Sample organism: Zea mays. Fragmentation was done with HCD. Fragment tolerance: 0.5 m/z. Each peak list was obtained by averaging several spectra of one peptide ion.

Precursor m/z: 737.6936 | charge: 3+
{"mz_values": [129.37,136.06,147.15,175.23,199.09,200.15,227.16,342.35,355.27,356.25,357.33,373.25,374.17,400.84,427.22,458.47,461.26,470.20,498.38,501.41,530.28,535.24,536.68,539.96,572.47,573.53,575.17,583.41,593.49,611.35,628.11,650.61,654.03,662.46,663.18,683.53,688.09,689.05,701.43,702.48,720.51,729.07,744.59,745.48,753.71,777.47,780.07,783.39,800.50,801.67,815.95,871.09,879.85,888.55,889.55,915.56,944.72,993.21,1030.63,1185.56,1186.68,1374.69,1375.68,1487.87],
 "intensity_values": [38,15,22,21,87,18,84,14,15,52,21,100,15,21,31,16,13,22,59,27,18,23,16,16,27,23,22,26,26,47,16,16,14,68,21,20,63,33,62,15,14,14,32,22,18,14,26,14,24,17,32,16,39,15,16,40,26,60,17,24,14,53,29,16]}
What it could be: {"LLPEEAALGGDDDDVEAKPEK": "99%"}
Stretches of unproven order: E5-A6, G9-D12, P19-E20
Fragment matches:
147.15	y1
373.25	y3
501.41	y4
572.47	y5
701.43	y6
800.50	y7
400.84	y7++
915.56	y8
458.47	y8++
1030.63	y9
1374.69	y13
688.09	y13++
1487.87	y14
744.59	y14++
780.07	y15++
879.85	y17++
944.72	y18++
993.21	y19++
662.46	y19+++
227.16	b2
355.27	y3-H2O
356.25	y3-NH3
683.53	y6-H2O
871.09	y17-H2O++
374.17	y3 13C
702.48	y6 13C
1375.68	y13 13C